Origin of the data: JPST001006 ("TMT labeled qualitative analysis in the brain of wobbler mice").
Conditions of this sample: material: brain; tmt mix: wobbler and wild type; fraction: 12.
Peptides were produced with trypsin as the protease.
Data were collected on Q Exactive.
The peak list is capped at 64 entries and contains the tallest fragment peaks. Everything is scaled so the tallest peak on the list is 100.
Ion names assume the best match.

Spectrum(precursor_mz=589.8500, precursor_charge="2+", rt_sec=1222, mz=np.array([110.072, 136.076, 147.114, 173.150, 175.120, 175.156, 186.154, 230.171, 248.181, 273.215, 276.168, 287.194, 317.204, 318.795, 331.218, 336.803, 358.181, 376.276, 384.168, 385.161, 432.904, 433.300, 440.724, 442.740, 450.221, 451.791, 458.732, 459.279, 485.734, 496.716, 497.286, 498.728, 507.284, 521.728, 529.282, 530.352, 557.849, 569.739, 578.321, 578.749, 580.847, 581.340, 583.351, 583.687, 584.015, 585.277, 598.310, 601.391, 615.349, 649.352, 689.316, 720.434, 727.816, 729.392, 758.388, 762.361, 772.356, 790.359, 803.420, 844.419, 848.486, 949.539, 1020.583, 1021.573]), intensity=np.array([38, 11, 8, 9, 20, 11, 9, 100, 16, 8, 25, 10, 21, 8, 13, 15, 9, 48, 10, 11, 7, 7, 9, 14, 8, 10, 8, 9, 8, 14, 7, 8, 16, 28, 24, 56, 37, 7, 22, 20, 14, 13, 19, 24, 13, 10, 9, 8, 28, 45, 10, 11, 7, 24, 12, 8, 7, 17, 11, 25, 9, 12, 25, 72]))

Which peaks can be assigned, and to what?
376.276 -> y1; 433.300 -> y2; 530.352 -> y3; 601.391 -> y4; 287.194 -> b1; 507.284 -> b3; 578.321 -> b4; 649.352 -> b5; 803.420 -> b7; 580.847 -> precursor-H2O^2; 581.340 -> precursor-NH3^2; 136.076 -> Imm-Y; 230.171 -> whole tag

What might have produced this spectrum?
{"(tmt)-GGYAAPGK(tmt)": "confident"}

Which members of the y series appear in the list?
y1, y2, y3 and y4.

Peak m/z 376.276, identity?
What appears at m/z 376.276 is y1, namely the last residue (K), charge 1+.

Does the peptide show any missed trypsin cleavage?
No missed sites.

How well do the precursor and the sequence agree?
The computed m/z is 589.8503; the error is therefore -0.6 ppm.